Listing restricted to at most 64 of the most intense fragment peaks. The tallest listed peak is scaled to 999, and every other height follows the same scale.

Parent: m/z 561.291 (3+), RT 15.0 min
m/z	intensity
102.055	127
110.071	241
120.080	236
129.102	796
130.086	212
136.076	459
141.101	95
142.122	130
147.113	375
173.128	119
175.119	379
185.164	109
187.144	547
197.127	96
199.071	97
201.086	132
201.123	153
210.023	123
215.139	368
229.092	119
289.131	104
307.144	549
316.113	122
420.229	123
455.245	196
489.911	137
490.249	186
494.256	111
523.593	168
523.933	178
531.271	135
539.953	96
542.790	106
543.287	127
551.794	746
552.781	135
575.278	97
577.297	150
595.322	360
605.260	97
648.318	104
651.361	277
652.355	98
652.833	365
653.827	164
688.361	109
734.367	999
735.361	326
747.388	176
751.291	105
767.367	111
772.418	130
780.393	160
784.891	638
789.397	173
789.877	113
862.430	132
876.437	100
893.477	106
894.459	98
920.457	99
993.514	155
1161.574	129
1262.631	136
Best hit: LTYDKDRQELIC(+57.02)K
Conf.: 99%
Runners-up: none in contention
Mods: carbamidomethylation on C12; Elemental formula: C72H120N20O24S; Intensity explained: 51%; Cleavages seen: 9 of 12; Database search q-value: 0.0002; Precursor neutral mass: 1680.851 Da
Ion assignments:
* 102.055 = imm E
* 129.102 = y1-18
* 130.086 = y1-17
* 136.076 = imm Y
* 147.113 = y1
* 187.144 = a2
* 197.127 = b2-18
* 215.139 = b2
* 289.131 = y2-18
* 307.144 = y2
* 420.229 = y3
* 489.911 = y11(3+)
* 490.249 = y11(3+) M+1
* 523.593 = y12(3+)
* 531.271 = y8(2+)
* 575.278 = b9(2+)
* 595.322 = y9(2+)
* 652.833 = y10(2+)
* 688.361 = b11(2+)
* 734.367 = y11(2+)
* 784.891 = y12(2+)
* 1262.631 = b10

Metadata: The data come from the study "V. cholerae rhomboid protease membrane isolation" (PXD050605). The material is from Vibrio cholerae O1 biovar El Tor str. N16961. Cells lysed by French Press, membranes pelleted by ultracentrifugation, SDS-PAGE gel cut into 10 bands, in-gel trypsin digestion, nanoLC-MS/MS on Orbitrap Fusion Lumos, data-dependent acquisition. Recorded for this sample: strain: N16961; material: membrane fraction; fraction: gel band 10. Peptides were produced with trypsin as the protease. For these measurements the instrument was Orbitrap Fusion Lumos.